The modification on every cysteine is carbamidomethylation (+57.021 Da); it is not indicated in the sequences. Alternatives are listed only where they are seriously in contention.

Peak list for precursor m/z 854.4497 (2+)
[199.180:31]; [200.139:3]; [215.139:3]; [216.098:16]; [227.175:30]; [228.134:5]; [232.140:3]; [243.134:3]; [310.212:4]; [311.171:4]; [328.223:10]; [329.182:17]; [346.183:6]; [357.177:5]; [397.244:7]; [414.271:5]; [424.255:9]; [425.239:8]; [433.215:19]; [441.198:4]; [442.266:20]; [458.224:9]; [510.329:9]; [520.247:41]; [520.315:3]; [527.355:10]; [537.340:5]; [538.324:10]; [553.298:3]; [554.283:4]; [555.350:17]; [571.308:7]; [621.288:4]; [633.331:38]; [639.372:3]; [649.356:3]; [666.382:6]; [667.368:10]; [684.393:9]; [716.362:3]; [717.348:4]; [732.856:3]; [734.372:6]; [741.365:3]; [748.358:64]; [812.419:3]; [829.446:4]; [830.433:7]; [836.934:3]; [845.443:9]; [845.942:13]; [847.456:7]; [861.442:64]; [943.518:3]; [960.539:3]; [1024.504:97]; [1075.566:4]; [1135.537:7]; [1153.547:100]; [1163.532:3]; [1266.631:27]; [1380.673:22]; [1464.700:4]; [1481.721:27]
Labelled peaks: none made
Assignment: none found

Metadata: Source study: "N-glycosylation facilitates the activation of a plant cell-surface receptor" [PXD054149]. The biological material was derived from Arabidopsis thaliana. The sample: material: seedlings, MIK2-HA gel band; genotype: 35S::MIK2-HA overexpression; time: 2 weeks; medium: 1/2 MS plates; extract: anti-HA immunoprecipitation, in-gel trypsin digest. Protein cleavage by trypsin. Mass spectrometer Orbitrap Fusion Lumos, fragmentation HCD.